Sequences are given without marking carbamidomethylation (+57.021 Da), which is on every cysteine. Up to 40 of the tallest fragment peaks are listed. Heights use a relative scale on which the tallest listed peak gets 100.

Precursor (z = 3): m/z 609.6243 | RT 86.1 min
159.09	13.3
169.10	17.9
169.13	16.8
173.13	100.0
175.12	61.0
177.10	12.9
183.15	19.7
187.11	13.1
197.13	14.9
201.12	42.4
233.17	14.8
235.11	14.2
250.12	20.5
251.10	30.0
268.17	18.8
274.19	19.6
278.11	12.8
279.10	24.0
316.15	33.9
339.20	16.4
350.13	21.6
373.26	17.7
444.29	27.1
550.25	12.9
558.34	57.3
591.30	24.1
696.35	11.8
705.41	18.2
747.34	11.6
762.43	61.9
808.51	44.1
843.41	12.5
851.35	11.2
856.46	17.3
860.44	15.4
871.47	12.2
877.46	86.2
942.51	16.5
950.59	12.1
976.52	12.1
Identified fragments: 173.13 a2; 175.12 y1; 201.12 b2; 235.11 internal-YA; 251.10 internal-DY-CO; 274.19 y2; 279.10 internal-DY; 316.15 b3; 350.13 internal-DYA; 373.26 y3; 444.29 y4; 550.25 b5; 558.34 y5; 705.41 y6; 762.43 y7; 851.35 b8; 860.44 y8-NH3; 877.46 y8; 976.52 y9
First choice: TVDYAADDVN(deam)GFNAVVR - near certain, 99%
Mods: deamidation on N10
Formula: C79H119N21O29
Mass error: +1.5 ppm
Explained intensity: 65%
Backbone bonds with an ion: 12 of 16
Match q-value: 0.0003
Stretches of unproven order: T1-V2, Y4-A5, A6-D8

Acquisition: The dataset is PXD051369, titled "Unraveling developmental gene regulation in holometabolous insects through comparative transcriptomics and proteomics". Organism of origin: Bombyx mori. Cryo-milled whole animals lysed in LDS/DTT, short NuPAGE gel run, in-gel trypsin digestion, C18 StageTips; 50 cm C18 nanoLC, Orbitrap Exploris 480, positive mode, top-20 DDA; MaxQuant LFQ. Sample details: material: whole animal; time: pupa, day 3 post-pupation; stage: pupa. Peptides were generated by digestion with trypsin. Instrument = Orbitrap Exploris 480; fragmentation = HCD.